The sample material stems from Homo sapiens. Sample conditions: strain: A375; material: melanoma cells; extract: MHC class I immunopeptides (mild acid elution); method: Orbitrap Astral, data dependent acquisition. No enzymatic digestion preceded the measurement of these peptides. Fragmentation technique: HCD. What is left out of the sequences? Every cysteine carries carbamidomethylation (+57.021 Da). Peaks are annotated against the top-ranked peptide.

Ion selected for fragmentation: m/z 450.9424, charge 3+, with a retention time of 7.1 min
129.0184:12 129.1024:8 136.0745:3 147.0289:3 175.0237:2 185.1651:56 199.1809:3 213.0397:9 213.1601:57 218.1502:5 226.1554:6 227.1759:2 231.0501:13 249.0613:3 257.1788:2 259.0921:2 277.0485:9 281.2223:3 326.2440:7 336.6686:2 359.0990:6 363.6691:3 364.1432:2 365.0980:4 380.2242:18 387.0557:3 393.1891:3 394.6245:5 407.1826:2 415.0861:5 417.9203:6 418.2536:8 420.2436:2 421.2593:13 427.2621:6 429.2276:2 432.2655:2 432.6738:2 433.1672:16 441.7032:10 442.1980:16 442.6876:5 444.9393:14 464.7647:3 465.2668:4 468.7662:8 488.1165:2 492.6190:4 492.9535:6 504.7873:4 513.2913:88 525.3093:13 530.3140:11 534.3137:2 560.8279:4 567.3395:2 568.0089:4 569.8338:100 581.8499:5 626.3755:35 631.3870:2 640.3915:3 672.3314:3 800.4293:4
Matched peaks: 218.1502 (y2) | 672.3314 (y6) | 336.6686 (y6^2) | 800.4293 (y7) | 464.7647 (y8^2) | 513.2913 (y9^2) | 569.8338 (y10^2) | 380.2242 (y10^3) | 626.3755 (y11^2) | 417.9203 (y11^3) | 213.1601 (b2) | 326.2440 (b3) | 567.3395 (b10^2) | 631.3870 (b11^2) | 560.8279 (y10-H2O^2) | 185.1651 (a2) | 444.9393 (precursor-H2O^3) | 199.1809 (internal LL-CO) | 226.1554 (internal PK) | 227.1759 (internal LL) | 418.2536 (y11^3+i) | 465.2668 (y8^2+i)
Best candidate: VLLPKKTESHKA
Certainty: near certain
PTMs: none
Monoisotopic mass: 1349.8031 Da
Precursor error: +1.7 ppm
From protein: Histone H2A type 2-C (H2AC20, Q16777)
Protein's organism: Homo sapiens
Observed mass: 1349.805 Da